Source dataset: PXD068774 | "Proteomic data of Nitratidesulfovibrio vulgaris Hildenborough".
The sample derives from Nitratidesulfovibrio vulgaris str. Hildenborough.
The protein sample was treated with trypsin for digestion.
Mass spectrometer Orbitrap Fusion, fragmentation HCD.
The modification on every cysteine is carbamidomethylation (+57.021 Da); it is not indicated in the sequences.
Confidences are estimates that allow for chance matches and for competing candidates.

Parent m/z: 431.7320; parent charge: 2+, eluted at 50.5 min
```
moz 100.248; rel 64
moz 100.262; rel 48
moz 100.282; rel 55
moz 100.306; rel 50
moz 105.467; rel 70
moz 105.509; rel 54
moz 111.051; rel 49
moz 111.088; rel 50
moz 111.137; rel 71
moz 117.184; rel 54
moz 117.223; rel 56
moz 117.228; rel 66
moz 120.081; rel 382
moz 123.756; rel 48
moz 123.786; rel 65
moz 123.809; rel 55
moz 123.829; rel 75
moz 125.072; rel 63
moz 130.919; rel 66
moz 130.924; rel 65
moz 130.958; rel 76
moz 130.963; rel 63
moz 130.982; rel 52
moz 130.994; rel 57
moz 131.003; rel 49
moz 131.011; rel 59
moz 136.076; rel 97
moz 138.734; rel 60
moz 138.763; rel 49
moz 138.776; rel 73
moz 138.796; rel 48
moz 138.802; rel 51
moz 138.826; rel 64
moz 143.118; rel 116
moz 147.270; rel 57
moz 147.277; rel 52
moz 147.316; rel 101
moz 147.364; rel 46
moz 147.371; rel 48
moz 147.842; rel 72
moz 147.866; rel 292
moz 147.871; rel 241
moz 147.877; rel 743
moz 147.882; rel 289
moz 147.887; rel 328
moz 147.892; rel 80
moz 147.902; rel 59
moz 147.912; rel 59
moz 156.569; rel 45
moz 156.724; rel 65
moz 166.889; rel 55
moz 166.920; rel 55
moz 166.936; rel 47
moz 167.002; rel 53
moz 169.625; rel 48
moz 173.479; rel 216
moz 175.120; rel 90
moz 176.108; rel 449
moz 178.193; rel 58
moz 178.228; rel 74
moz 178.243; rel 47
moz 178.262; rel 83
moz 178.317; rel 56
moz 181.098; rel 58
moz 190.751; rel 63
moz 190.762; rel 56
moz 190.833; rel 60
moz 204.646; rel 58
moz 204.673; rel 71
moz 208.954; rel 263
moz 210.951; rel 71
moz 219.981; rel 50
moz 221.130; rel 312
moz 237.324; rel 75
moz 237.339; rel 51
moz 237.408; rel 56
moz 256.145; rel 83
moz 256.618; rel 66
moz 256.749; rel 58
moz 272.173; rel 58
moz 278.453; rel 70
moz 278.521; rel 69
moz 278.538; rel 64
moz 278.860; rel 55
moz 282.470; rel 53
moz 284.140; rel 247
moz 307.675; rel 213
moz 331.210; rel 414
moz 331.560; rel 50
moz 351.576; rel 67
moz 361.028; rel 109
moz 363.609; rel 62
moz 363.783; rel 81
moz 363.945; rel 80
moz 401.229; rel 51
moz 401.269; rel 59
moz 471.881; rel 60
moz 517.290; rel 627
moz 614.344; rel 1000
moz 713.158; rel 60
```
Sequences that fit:
1. FTPWVGR | 0.85
PTMs: none; Formula: C42H59N11O9; Calculated mass: 861.4497 Da; Mass error: -0.3 ppm; Intensity explained: 27%; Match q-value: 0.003; From protein: biotin carboxylase (DVU_2226, Q729X1); Location: 378-384; Organism: Nitratidesulfovibrio vulgaris; Observed mass: 861.449 Da; Order taken from the database: F1-T2, V5-G6
Fragment matches:
m/z 120.08: F immonium
m/z 175.12: y1
m/z 221.13: a2
m/z 307.68: y5 2+
m/z 331.21: y3
m/z 517.29: y4
m/z 614.34: y5